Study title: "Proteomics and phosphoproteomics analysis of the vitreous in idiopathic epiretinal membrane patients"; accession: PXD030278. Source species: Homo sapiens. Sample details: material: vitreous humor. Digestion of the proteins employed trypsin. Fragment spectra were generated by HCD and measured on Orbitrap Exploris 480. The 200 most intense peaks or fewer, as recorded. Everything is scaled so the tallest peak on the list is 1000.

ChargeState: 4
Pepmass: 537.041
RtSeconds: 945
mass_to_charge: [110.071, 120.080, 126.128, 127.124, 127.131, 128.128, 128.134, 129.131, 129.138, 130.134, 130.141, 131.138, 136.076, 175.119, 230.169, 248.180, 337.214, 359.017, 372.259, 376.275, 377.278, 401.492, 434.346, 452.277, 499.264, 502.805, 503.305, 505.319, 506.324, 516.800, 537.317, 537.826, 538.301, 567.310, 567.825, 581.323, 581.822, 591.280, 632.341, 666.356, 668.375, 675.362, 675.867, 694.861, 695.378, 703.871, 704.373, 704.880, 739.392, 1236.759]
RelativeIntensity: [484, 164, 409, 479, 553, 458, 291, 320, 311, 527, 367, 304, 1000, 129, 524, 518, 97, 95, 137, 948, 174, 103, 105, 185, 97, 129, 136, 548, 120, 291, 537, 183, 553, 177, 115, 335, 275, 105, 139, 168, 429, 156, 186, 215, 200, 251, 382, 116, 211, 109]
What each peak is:
- 136.076: imm Y
- 376.275: y1
- 127.131: reporter ion
- 505.319: y2
- 130.134: reporter ion
- 230.169: whole tag
- 127.124: reporter ion
- 128.128: reporter ion
- 668.375: y3
- 126.128: reporter ion
- 704.373: b9++ M+1
- 130.141: reporter ion
- 581.323: b6++
- 129.131: reporter ion
- 129.138: reporter ion
- 131.138: reporter ion
- 516.800: b5++
- 128.134: reporter ion
- 581.822: b6++ M+1
- 703.871: b9++
- 694.861: b9-H2O++
- 739.392: b10++
- 675.867: b8++ M+1
- 452.277: b4++
- 377.278: y1 M+1
- 666.356: b8-H2O++
- 675.362: b8++
- 372.259: b3++
- 506.324: y2 M+1
- 704.880: b9++ M+2
Possible peptides:
1. [TMT6plex]-K[TMT6plex]GVC[Carbamidomethyl]EETSGAYEK[TMT6plex] [firm, 99%]
Modifications: a TMT 6/10/11-plex tag on the N-terminus, a TMT 6/10/11-plex tag on K1, carbamidomethylation on C4 and a TMT 6/10/11-plex tag on K13
Elemental formula: C84[13C]12H156N19[15N]3O30S
Calculated monoisotopic mass: 2144.1392 Da
Cleavages seen: 9 of 12
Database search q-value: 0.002
Organism: Homo sapiens
Neutral mass: 2144.135 Da
Order not shown by the fragments: K1-V3, T7-S8